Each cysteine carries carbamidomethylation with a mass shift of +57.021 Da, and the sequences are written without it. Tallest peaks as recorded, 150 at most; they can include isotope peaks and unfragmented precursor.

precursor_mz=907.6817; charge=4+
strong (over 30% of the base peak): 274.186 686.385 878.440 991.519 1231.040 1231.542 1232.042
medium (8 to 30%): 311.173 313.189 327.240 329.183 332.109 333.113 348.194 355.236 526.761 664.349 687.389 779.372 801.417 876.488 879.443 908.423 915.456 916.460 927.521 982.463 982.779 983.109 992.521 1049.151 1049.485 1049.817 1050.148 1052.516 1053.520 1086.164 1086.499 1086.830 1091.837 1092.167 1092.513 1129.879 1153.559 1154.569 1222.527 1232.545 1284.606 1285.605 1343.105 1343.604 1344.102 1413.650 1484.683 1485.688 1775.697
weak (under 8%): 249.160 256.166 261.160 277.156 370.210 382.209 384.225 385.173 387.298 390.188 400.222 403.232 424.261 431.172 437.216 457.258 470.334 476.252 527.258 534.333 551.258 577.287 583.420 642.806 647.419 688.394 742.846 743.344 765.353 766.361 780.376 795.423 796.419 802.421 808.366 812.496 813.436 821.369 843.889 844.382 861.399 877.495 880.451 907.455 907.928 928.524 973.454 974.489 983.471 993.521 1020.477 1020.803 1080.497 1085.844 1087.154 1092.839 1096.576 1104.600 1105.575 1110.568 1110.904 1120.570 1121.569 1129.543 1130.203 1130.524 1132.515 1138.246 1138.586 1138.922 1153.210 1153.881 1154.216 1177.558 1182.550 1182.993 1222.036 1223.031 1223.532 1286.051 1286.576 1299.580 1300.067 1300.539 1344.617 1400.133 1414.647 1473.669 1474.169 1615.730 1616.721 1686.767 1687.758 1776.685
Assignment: VAAIQSIFISHPTGEMMQAMAEMTHNDPSVEVR, 99%
Formula: C154H247N43O50S4 | Theoretical neutral mass: 3626.6990 Da | Precursor mass error: -0.4 ppm | Cleavages seen: 17 of 32 | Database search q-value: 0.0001 | Precursor neutral mass: 3626.698 Da | Order taken from the database: V1-A2, A3-I4, S6-S10, P12-Q18, P28-V30, V32-R33
Annotated peaks: 274.186 (y2) | 403.232 (y3) | 686.385 (y6) | 801.417 (y7) | 915.456 (y8) | 1052.516 (y9) | 526.761 (y9^2+) | 1153.559 (y10) | 577.287 (y10^2+) | 1284.606 (y11) | 642.806 (y11^2+) | 1413.650 (y12) | 1484.683 (y13) | 742.846 (y13^2+) | 1615.730 (y14) | 808.366 (y14^2+) | 1686.767 (y15) | 843.889 (y15^2+) | 1231.040 (y22^2+) | 1299.580 (y23^2+) | 1049.151 (y28^3+) | 1091.837 (y29^3+) | 1153.210 (y31^3+) | 355.236 (b4) | 1222.036 (y22-H2O^2+) | 327.240 (a4) | 256.166 (AAI internal) | 261.160 (IF internal) | 311.173 (IQS-H2O internal) | 313.189 (AIQ internal) | 329.183 (IQS internal) | 348.194 (SIF internal) | 384.225 (AAIQ internal) | 385.173 (PTGE internal) | 400.222 (AIQS internal) | 476.252 (QSIF internal) | 527.258 (y9^2+ iso1) | 687.389 (y6 iso1) | 688.394 (y6 iso2) | 743.344 (y13^2+ iso1) | 802.421 (y7 iso1) | 916.460 (y8 iso1) | 1049.485 (y28^3+ iso1) | 1049.817 (y28^3+ iso2) | 1050.148 (y28^3+ iso3) | 1053.520 (y9 iso1) | 1092.167 (y29^3+ iso1) | 1154.569 (y10 iso1) | 1231.542 (y22^2+ iso1) | 1232.042 (y22^2+ iso2) | 1232.545 (y22^2+ iso3) | 1285.605 (y11 iso1) | 1414.647 (y12 iso1) | 1485.688 (y13 iso1) | 1616.721 (y14 iso1) | 1687.758 (y15 iso1)

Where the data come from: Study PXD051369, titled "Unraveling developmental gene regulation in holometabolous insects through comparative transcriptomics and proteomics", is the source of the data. Source organism: Bombyx mori. Sample conditions: material: whole animal; time: egg, freshly laid (white); stage: egg. The digestion used trypsin. MS/MS on Orbitrap Exploris 480, fragmentation by HCD.